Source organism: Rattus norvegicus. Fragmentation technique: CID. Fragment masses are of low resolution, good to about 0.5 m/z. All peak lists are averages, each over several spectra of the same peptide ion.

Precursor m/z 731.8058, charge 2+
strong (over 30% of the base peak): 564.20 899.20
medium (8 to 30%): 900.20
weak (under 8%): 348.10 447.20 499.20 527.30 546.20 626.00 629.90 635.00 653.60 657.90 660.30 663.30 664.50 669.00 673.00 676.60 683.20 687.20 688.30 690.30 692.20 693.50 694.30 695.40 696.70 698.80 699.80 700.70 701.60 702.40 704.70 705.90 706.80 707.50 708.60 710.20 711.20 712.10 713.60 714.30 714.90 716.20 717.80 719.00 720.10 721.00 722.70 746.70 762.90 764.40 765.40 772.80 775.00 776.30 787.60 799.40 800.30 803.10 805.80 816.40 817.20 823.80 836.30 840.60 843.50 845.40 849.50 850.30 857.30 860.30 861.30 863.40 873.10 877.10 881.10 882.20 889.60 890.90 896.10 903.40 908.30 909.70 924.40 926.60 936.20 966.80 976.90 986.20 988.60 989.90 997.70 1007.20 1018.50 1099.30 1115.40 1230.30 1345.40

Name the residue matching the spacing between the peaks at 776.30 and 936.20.
The gap is 159.90, which matches cysteine (C) with carbamidomethylation, residue mass 160.03.

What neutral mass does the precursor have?
1461.597 Da; that is (m/z − 1.00728) times 2.

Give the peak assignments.
b4+ (527.30) | y5-H2O+ (546.20) | y5+ (564.20) | y6+ (663.30) | b5+ (687.20) | b5+ isotope (688.30) | precursor-H2O++ (722.70) | y7+ (776.30) | b6+ (800.30) | b7+ (899.20) | b7+ isotope (900.20) | y8+ (936.20) | b8+ (986.20) | b9+ (1115.40) | b11+ (1345.40)

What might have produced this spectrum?
TDFYC[Carbamidomethyl]LVSEDDV - confident, 99%

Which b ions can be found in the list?
b4, b5, b6, b7, b8, b9 and b11.

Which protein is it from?
Single Ig IL-1-related receptor (Sigirr, Q4V892), residues 398 to 409.

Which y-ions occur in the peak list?
y5, y6, y7 and y8.

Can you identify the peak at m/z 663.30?
m/z 663.30 is due to y6+, that is, the last 6 residues (VSEDDV), charge 1+.